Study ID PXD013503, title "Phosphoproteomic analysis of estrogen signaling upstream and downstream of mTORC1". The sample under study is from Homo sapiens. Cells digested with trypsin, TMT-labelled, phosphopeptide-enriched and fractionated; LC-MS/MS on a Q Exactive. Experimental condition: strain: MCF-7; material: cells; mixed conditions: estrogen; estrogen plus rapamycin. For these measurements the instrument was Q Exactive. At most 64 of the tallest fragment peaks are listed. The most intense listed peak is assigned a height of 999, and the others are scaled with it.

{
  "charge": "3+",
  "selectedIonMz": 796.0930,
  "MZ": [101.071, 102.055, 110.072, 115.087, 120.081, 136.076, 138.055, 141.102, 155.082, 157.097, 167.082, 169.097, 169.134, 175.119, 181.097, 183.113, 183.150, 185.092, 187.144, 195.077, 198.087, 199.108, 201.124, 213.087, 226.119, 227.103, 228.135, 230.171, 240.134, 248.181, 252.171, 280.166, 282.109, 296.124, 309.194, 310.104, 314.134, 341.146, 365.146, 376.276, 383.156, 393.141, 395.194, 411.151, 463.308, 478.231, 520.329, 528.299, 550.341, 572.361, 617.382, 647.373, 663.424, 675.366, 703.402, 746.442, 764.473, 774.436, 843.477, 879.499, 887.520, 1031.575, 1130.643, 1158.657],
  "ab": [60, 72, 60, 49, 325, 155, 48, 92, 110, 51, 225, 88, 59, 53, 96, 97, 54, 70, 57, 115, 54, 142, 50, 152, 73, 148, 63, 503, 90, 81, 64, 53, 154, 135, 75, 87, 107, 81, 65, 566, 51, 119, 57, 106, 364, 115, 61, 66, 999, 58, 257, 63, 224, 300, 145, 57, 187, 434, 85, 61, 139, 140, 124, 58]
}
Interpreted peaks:
ion	m/z
y3	550.341
y1	376.276
whole tag	230.171
b6	774.436
y2	463.308
immonium F	120.081
b5	675.366
y4	663.424
y5	764.473
int. PD	213.087
b9	1031.575
b7	887.520
int. PDT-H2O	296.124
b10	1130.643
int. PDT	314.134
int. IS-H2O	183.113
int. PD-CO	185.092
b4	528.299
a5	647.373
y6	879.499
y9-H3PO4	1158.657
a6	746.442
int. GV	157.097
int. IS	201.124
Candidate: [TMT6plex]-PSGGFVISGVLS[Phospho]PDTISSK[TMT6plex] (prob. 99%)
PTMs: a TMT 6/10/11-plex tag on the N-terminus, phosphorylation on S12 and a TMT 6/10/11-plex tag on K19 | Calculated mass: 2385.2598 Da | Mass error: -1.1 ppm | Share of listed intensity explained: 59% | Cleavages seen: 12 of 18 | Protein: Centromere protein C (CENPC, Q03188)